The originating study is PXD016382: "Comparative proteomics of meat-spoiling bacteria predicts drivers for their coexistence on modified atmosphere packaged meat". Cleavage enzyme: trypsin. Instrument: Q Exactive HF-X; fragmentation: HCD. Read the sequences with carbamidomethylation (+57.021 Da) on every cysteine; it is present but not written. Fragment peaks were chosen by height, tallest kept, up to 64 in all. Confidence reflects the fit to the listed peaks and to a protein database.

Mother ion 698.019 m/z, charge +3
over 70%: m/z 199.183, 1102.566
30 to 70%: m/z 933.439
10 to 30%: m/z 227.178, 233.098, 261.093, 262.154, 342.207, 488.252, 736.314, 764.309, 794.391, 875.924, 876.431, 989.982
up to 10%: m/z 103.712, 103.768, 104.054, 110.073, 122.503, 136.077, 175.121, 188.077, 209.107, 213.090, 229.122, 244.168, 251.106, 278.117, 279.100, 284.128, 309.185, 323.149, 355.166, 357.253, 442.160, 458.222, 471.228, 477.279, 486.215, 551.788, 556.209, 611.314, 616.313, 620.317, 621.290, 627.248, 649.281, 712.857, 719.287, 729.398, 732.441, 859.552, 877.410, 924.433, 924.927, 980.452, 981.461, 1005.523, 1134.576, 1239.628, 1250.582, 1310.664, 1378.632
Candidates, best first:
  LLDYYNAHPEFIQPESR [0.99]
Chemical formula: C96H138N24O29 | Protein: Methionine--tRNA ligase (metG, A0AAW9JS14) | Precursor neutral mass: 2091.035 Da | Order not fixed by the main ion series: P9-F11, P14-E15
Identified fragments: 110.073 (imm. H), 136.077 (imm. Y), 175.121 (y1), 199.183 (a2), 209.107 (internal AH), 227.178 (b2), 229.122 (internal LD), 251.106 (internal DY-CO), 262.154 (y2), 278.117 (internal YN), 279.100 (internal DY), 323.149 (internal NAH), 342.207 (b3), 355.166 (internal QPE), 471.228 (y4-NH3), 486.215 (internal YNAH), 488.252 (y4), 551.788 (y9++), 556.209 (internal DYYN), 611.314 (y10-H2O++), 616.313 (y5), 620.317 (y10++), 712.857 (y12++), 729.398 (y6), 794.391 (y13++), 875.924 (y14++), 876.431 (y14++ isotope), 924.433 (y15-H2O++), 924.927 (y15-NH3++), 933.439 (y15++), 981.461 (y16-NH3++), 989.982 (y16++), 1102.566 (y9), 1239.628 (y10), 1310.664 (y11)